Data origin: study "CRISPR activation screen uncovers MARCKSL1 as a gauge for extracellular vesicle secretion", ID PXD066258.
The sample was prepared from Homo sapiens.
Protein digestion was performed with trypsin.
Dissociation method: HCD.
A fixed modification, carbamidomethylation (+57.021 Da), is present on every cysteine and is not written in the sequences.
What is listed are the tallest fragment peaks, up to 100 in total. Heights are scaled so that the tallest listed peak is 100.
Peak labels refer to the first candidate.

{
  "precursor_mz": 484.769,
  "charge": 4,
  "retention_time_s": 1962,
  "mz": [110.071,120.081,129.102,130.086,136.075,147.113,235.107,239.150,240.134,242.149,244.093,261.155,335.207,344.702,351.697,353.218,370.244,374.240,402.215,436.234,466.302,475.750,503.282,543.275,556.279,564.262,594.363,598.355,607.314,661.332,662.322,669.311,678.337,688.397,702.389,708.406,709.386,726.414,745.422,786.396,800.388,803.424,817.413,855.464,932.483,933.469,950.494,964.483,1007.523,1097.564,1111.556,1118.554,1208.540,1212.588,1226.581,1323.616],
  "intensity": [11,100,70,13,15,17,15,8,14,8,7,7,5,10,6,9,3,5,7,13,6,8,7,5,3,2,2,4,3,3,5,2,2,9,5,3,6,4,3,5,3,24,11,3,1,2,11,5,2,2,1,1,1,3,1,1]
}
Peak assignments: 147.113 [y1 +K]; 261.155 [y2 +N]; 374.240 [y3 +L]; 503.282 [y4 +E]; 688.397 [y6 +GK]; 344.702 [y6(2+)]; 803.424 [y7 +N[+0.9840]]; 402.215 [y7(2+)]; 950.494 [y8 +F]; 475.750 [y8(2+)]; 1097.564 [y9 +F]; 1212.588 [y10 +D]; 242.149 [b2 +IQ]; 370.244 [b3 +K]; 129.102 [y1-H2O]; 130.086 [y1-NH3]; 786.396 [y7-NH3]; 932.483 [y8-H2O]; 933.469 [y8-NH3]; 1323.616 [y11-NH3]; 353.218 [b3-NH3]; 466.302 [b4-NH3]; 244.093 [int(QD)]; 120.081 [imm(F)]
Best hit: IQKLLQDFFN[+0.9840]GKELNK
Estimated probability: 0.99
Runners-up: n/a
Calculated mass: 1935.0466 Da
Precursor neutral mass: 1935.047 Da
Order not shown by the fragments: I1-Q2, L4-Q6, G11-K12